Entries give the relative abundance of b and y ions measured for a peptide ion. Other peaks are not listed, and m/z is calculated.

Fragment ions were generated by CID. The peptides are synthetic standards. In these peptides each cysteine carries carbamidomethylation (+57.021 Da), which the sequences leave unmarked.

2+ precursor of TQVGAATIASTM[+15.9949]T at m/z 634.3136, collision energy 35
230.114 : 12 = b2
267.101 : 18 = y2
329.182 : 18 = b3
368.149 : 12 = y3
455.181 : 47 = y4
457.241 : 29 = b5
526.218 : 100 = y5
528.278 : 47 = b6
740.349 : 41 = y7
742.409 : 71 = b8
811.387 : 35 = y8
813.446 : 41 = b9
882.424 : 12 = y9
900.479 : 18 = b10
939.445 : 29 = y10
1001.526 : 18 = b11
1148.562 : 12 = b12

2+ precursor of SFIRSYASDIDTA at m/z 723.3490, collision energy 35
306.130 : 4 = y3
413.216 : 1 = b7^2
419.214 : 1 = y4
504.293 : 4 = b4
514.246 : 2 = b9^2
534.241 : 3 = y5
570.788 : 5 = b10^2
591.325 : 3 = b5
606.299 : 3 = y11^2
621.273 : 8 = y6
628.301 : 15 = b11^2
678.825 : 100 = b12^2
692.310 : 9 = y7
754.388 : 7 = b6
825.425 : 19 = b7
855.373 : 2 = y8
912.457 : 10 = b8
942.405 : 3 = y9
1027.484 : 11 = b9
1098.506 : 2 = y10
1140.568 : 28 = b10
1255.595 : 13 = b11

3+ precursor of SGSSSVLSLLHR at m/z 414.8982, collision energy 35
145.061 : 17 = b2
175.119 : 4 = y1
213.135 : 4 = y3^2
232.093 : 4 = b3
269.677 : 4 = y4^2
312.178 : 9 = y2
313.193 : 11 = y5^2
369.735 : 9 = y6^2
406.157 : 38 = b5
419.269 : 2 = y7^2
425.262 : 13 = y3
462.785 : 19 = y8^2
505.225 : 2 = b6
506.301 : 32 = y9^2
534.788 : 2 = b11^2
538.346 : 2 = y4
549.817 : 100 = y10^2
578.328 : 49 = y11^2
625.378 : 6 = y5
738.462 : 2 = y6

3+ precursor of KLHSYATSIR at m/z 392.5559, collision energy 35
175.119 : 18 = y1
233.642 : 7 = b4^2
238.645 : 25 = y4^2
242.186 : 4 = b2
274.164 : 4 = y5^2
288.203 : 14 = y2
315.174 : 32 = b5^2
350.692 : 39 = b6^2
355.695 : 11 = y6^2
375.235 : 100 = y3
379.245 : 25 = b3
401.216 : 14 = b7^2
444.732 : 7 = b8^2
466.277 : 11 = b4
467.741 : 57 = y8^2
476.283 : 64 = y4
501.274 : 11 = b9^2
524.283 : 18 = y9^2
547.320 : 57 = y5

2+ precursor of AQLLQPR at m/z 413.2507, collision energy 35
200.103 : 48 = b2
272.172 : 29 = y2
313.187 : 35 = b3
377.732 : 4 = y6^2
400.230 : 23 = y3
426.271 : 11 = b4
513.314 : 50 = y4
554.330 : 18 = b5
626.398 : 100 = y5

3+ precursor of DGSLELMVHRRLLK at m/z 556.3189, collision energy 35
173.056 : 2 = b2
260.088 : 11 = b3
343.245 : 1 = y5^2
373.172 : 3 = b4
411.775 : 3 = y6^2
461.309 : 8 = y7^2
491.737 : 4 = b9^2
502.214 : 3 = b5
526.829 : 15 = y8^2
529.382 : 8 = y4
583.371 : 38 = y9^2
615.298 : 2 = b6
647.838 : 77 = b11^2
685.483 : 3 = y5
704.435 : 100 = y11^2
746.339 : 22 = b7
747.951 : 29 = y12^2
760.922 : 7 = b13^2
776.461 : 11 = y13^2
982.466 : 3 = b9

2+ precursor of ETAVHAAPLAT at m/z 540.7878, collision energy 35
191.103 : 2 = y2
401.203 : 41 = b4
425.743 : 1 = y9^2
445.740 : 6 = b9^2
472.277 : 16 = y5
481.259 : 100 = b10^2
609.299 : 2 = b6
680.373 : 40 = y7
850.478 : 1 = y9
890.473 : 13 = b9
961.510 : 11 = b10

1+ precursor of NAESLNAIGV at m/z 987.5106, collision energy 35
402.162 : 3 = b4
473.272 : 4 = y5
586.356 : 5 = y6
629.289 : 4 = b6
673.388 : 4 = y7
700.326 : 23 = b7
802.430 : 7 = y8
813.410 : 100 = b8
870.432 : 48 = b9
873.468 : 3 = y9